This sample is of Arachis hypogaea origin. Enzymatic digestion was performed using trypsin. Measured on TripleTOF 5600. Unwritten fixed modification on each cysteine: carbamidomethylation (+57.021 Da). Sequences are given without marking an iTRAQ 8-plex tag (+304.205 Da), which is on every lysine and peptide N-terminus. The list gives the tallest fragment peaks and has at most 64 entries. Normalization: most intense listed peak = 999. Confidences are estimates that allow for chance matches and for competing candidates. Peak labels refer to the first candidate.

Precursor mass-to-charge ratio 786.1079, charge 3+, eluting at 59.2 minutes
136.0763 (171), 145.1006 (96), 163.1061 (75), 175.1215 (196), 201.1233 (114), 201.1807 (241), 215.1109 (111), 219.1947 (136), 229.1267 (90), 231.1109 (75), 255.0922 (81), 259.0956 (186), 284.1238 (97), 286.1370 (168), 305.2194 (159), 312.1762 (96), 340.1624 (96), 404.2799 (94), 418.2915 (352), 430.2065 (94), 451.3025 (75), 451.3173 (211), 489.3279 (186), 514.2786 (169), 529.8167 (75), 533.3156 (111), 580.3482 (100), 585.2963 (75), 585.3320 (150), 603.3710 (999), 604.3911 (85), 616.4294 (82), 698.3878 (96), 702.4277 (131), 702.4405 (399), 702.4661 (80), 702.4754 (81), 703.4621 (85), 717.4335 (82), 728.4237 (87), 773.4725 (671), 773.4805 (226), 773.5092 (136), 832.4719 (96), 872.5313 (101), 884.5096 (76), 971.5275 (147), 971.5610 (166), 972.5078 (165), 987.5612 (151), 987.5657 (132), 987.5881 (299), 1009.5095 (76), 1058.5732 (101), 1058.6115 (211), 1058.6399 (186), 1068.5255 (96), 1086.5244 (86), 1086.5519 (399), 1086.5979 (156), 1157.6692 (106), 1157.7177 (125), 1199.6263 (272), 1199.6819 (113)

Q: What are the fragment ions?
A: 603.3710 [b3+], 702.4405 [b4+], 1086.5519 [y10+], 418.2915 [b1+], 987.5881 [b7+], 1199.6263 [y11+], 773.4805 [b5+], 1058.6115 [b8+], 175.1215 [y1+], 489.3279 [b2+], 514.2786 [y4+], 286.1370 [int(AVD)], 971.5275 [y9+], 201.1233 [int(SI)], 1157.6692 [b9+], 1068.5255 [y10-H2O+], 340.1624 [int(TTH)], 312.1762 [y2+], 698.3878 [y6+], 884.5096 [y8+]

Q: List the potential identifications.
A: LANVAVDAVLDSVSIATTHR, 0.99